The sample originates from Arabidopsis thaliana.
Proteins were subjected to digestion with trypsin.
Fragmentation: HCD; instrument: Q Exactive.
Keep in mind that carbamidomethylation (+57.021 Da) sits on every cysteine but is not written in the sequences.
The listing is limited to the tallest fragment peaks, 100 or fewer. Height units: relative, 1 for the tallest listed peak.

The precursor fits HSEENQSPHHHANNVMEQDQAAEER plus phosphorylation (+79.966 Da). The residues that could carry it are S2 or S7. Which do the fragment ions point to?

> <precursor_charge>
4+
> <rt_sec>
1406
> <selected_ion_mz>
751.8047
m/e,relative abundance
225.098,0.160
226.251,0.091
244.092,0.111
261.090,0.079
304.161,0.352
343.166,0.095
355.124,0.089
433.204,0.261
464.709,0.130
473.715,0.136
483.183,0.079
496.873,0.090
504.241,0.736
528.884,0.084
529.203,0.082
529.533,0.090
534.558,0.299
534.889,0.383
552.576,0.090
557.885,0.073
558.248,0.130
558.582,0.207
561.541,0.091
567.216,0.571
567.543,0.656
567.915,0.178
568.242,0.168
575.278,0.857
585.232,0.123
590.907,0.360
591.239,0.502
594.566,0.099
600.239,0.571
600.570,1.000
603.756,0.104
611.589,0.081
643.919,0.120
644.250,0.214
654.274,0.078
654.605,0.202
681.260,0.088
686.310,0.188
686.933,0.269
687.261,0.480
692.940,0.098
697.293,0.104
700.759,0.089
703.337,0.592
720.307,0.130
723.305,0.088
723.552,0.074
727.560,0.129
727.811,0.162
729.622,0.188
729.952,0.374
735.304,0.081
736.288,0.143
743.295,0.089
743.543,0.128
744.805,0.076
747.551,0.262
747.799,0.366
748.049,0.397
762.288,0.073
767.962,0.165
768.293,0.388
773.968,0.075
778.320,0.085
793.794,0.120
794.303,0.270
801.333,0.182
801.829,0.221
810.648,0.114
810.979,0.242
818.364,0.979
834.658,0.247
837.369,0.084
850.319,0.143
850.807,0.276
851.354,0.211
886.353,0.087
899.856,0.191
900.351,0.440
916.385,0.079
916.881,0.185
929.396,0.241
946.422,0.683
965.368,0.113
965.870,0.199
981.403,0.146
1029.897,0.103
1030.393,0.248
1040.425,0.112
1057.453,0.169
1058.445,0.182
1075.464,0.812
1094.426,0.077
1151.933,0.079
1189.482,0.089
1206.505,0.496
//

The location is S7: HSEENQS[Phospho]PHHHANNVMEQDQAAEER. Putting the modification on S7 matches b2 at 225.098 and b4 at 483.183; putting it on S2 does not.

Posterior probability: 90%
Alternatives: HS[Phospho]EENQSPHHHANNVMEQDQAAEER (5%)
Peak identities for the leading candidate:
* 600.570 = b15^3 isotope
* 818.364 = y7
* 575.278 = y5
* 1075.464 = y9
* 504.241 = y4
* 946.422 = y8
* 703.337 = y6
* 567.216 = b14^3
* 600.239 = b15^3
* 1206.505 = y10
* 748.049 = p-NH3^4 2nd isotope
* 768.293 = b19^3 isotope
* 729.952 = b18^3 isotope
* 747.799 = p-NH3^4 isotope
* 304.161 = y2
* 794.303 = b7-H3PO4
* 686.933 = b17^3
* 747.551 = p-NH3^4
* 433.204 = y3
* 1030.393 = b17^2 isotope
* 810.979 = b20^3 isotope
* 929.396 = y8-NH3
* 644.250 = b16^3 isotope
* 965.870 = b16^2 isotope
* 899.856 = b15^2
* 729.622 = b18^3
* 686.310 = y6-NH3
* 801.333 = y7-NH3
* 1058.445 = y9-NH3
* 1057.453 = y9-H2O
* 767.962 = b19^3
* 225.098 = b2
* 850.319 = b14^2
* 473.715 = y8^2
* 464.709 = y8-H2O^2
* 558.248 = y5-NH3
* 643.919 = b16^3
* 810.648 = b20^3
* 965.368 = b16^2
* 244.092 = int. EN
* 603.756 = y10^2
* 1029.897 = b17^2
* 343.166 = y6-H2O^2
* 529.533 = b13^3 isotope
* 1189.482 = y10-NH3
* 700.759 = b11^2
* 529.203 = b13^3
* 916.385 = b16-H3PO4^2
* 261.090 = int. ME
* 483.183 = b4